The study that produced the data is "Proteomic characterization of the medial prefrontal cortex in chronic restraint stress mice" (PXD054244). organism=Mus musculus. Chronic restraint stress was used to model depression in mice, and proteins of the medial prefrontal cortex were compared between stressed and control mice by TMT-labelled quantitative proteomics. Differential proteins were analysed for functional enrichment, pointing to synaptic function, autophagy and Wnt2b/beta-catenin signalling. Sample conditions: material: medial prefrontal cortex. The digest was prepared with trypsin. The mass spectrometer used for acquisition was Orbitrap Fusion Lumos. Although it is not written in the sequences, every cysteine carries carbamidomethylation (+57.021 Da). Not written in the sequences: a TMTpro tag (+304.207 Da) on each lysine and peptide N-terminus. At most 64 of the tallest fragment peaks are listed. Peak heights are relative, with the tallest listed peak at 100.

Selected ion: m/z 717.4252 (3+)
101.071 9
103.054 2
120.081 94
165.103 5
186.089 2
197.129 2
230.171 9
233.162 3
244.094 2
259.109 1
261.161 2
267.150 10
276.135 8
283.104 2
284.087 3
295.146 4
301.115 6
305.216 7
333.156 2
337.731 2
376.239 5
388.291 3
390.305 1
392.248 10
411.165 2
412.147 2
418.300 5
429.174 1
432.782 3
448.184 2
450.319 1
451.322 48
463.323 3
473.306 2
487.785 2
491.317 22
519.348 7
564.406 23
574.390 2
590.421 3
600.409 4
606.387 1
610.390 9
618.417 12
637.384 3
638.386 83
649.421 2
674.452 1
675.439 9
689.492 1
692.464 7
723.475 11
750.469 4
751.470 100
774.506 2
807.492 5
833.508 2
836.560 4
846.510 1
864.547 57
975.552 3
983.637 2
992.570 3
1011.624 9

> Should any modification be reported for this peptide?
No modifications to list.

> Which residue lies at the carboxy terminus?
Lysine (K)

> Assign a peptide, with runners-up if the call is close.
  SVFIIFFQGDQLK	0.99

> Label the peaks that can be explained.
451.322 y1, 564.406 y2, 692.464 y3, 807.492 y4, 992.570 y6, 392.248 b1, 491.317 b2, 638.386 b3, 751.470 b4, 864.547 b5, 1011.624 b6, 674.452 y3-H2O, 675.439 y3-NH3, 846.510 y5-H2O, 975.552 y6-NH3, 487.785 y6-H2O++, 473.306 b2-H2O, 463.323 a2, 610.390 a3, 723.475 a4, 836.560 a5, 186.089 QG internal, 244.094 DQ internal, 261.161 FI internal, 267.150 FF-CO internal, 276.135 FQ internal, 295.146 FF internal, 301.115 QGD internal, 333.156 FQG internal, 429.174 QGDQ internal, 448.184 FQGD internal, 101.071 Imm-Q, 120.081 Imm-F, 305.216 tag ion

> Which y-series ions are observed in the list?
y1, y2, y3, y4 and y6.

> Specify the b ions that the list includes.
b1, b2, b3, b4, b5 and b6.